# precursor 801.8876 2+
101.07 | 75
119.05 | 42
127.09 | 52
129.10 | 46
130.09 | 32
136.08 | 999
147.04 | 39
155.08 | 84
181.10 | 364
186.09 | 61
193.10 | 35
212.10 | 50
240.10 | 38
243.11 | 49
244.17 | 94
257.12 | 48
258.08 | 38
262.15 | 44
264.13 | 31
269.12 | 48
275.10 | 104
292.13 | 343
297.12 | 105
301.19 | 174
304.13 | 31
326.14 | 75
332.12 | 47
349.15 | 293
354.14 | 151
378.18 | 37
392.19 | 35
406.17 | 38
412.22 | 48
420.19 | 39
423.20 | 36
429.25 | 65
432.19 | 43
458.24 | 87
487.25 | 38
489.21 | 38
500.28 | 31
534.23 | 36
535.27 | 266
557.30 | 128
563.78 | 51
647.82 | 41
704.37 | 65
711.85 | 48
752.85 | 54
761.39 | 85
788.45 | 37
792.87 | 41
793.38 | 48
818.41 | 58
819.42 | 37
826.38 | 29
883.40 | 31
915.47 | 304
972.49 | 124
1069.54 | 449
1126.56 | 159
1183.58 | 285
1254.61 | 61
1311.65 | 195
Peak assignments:
244.17	y2
301.19	y3
429.25	y4
500.28	y5
557.30	y6
704.37	y7
761.39	y8
818.41	y9
915.47	y10
458.24	y10 2+
972.49	y11
1069.54	y12
535.27	y12 2+
1126.56	y13
563.78	y13 2+
1183.58	y14
1311.65	y16
292.13	b2
349.15	b3
420.19	b4
534.23	b6
129.10	y1-H2O
130.09	y1-NH3
412.22	y4-NH3
711.85	y17-NH3 2+
275.10	b2-NH3
332.12	b3-NH3
264.13	a2
392.19	a4
793.38	parent-NH3 2+
127.09	GP-CO internal
155.08	GP internal
186.09	QG internal
212.10	GGP internal
243.11	GAGG internal
257.12	QGA internal
269.12	GGPG internal
101.07	Q immonium
136.08	Y immonium
Best candidate: YQGAGGPGPGGFGAQGPK
Conf.: 99%
PTMs: none; Monoisotopic mass: 1601.7587 Da; Precursor error: +1.2 ppm; Intensity explained: 77%; From protein: Heat shock 70 kDa protein 1A (HSPA1A, P0DMV8); Taxon: Homo sapiens; Cleavage: one end was not made by the enzyme

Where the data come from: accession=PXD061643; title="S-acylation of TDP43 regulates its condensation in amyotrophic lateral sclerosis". The sample originates from Homo sapiens. Enzymatic digestion was performed using trypsin. MS/MS on Q Exactive, fragmentation by HCD.